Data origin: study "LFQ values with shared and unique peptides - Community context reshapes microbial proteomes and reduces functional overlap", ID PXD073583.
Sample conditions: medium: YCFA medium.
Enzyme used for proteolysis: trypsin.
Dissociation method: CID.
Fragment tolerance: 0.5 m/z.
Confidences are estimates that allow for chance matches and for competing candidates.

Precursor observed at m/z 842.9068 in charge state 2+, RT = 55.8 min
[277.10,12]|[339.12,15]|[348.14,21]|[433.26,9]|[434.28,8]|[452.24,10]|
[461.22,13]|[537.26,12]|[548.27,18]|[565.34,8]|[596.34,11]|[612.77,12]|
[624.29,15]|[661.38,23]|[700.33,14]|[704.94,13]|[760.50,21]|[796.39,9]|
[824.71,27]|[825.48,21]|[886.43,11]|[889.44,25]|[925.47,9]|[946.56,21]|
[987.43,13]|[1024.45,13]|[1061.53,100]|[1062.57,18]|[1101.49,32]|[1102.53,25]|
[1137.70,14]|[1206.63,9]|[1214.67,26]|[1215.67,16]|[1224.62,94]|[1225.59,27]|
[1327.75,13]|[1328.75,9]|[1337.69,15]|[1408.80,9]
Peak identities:
m/z 434.28: y4
m/z 548.27: y5
m/z 661.38: y6
m/z 760.50: y7
m/z 889.44: y8
m/z 946.56: y9
m/z 1061.53: y10
m/z 1224.62: y11
m/z 612.77: y11++
m/z 1337.69: y12
m/z 1408.80: y13
m/z 704.94: y13++
m/z 277.10: b2
m/z 348.14: b3
m/z 461.22: b4
m/z 624.29: b5
m/z 796.39: b7
m/z 925.47: b8
m/z 1024.45: b9
m/z 1137.70: b10
m/z 1206.63: y11-H2O
m/z 433.26: a4
m/z 596.34: a5
m/z 1062.57: y10 isotope
m/z 1225.59: y11 isotope
Leading candidate: FEALYN(+0.98)GEVINTGEK
Certainty: confident
Competing matches: none in contention
PTMs: deamidation on N6; Chemical formula: C75H113N17O27; Theoretical neutral mass: 1683.7992 Da; Error: -0.1 ppm; Cleavages seen: 10 of 14; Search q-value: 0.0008; Source protein: Glucose-6-phosphate isomerase (pgi, A0A1M5WR47); Observed mass: 1683.799 Da